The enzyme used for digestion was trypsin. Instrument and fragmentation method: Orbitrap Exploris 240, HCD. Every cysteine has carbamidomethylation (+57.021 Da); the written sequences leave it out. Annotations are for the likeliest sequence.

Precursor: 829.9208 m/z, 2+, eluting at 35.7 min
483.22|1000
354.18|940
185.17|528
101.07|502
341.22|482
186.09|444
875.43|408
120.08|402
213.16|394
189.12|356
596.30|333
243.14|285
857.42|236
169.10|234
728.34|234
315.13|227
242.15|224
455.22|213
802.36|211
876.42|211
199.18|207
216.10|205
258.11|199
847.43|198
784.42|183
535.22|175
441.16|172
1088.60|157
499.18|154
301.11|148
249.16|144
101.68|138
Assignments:
189.12 → y2 +LG
784.42 → y8
213.16 → b2 +VI
341.22 → b3 +Q
875.43 → b8
857.42 → b8-H2O
185.17 → a2
847.43 → a8
301.11 → int. QDG
315.13 → int. GQE
354.18 → int. PAGQ
483.22 → int. PAGQE
596.30 → int. PAGQEL
101.07 → Q immonium
120.08 → F immonium
Peptide candidates:
1) VIQSQDGFPAGQELLG (very likely)
Modified residues: none
Mass error: -2.5 ppm
Share of listed intensity explained: 64%
Bond coverage: 4 of 15
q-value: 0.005
Neutral mass: 1657.827 Da
Termini: one end was not made by the enzyme